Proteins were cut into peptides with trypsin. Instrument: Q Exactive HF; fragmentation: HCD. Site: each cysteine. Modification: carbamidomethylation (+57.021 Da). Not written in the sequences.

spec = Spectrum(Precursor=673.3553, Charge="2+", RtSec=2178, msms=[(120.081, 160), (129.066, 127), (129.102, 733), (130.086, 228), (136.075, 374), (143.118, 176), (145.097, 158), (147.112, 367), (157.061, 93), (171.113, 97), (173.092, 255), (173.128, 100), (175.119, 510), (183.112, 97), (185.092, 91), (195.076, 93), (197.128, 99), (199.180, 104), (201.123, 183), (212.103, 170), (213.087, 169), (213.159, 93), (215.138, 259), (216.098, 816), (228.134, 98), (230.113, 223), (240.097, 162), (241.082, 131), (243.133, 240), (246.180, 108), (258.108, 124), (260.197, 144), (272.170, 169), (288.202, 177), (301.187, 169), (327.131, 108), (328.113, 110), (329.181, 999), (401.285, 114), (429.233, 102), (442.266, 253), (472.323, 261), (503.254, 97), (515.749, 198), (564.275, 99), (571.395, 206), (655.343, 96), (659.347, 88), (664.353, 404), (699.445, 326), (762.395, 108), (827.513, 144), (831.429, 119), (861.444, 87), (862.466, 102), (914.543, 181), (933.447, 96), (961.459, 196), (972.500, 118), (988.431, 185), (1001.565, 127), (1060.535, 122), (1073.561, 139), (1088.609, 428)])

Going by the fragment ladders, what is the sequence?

The precursor appears at m/z 673.3553 with charge 2+; its neutral mass is 1344.696 Da.

y series, reading in from the C-terminus, initial value water plus a proton (19.018):
y1 175.119: +156.101 = R
y2 288.202: +113.083 = L/I
y3 401.285: +113.083 = L/I
y4 472.323: +71.038 = A
y5 571.395: +99.072 = V
y6 699.445: +128.050 = Q
y7 827.513: +128.068 = Q
y8 914.543: +87.030 = S
y9 1001.565: +87.022 = S
y10 1088.609: +87.044 = S
Gap from the last y ion to MH+: 257.09 = tentatively C(+57.02) + P, or E + Q, order unknown

Putting the steps together: (257.09 Da)SSSQQVALLR. This is not a full sequence. Any L could be I.

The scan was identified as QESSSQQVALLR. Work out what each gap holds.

QE accounts for the 257.09 gap (calc. 257.101).
Peptide mass: 1344.700 Da (calculated).

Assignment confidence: confident
Explained peaks: y1 (175.12), y10 (1088.61), p-H2O++ (664.35), y6 (699.45), y4 (472.32), a2 (230.11), y5 (571.40), y8 (914.54), y2 (288.20), b2-H2O (240.10), y7 (827.51), b2-NH3 (241.08), y9 (1001.57), b2 (258.11), y3 (401.29), b3-NH3 (328.11), b3-H2O (327.13)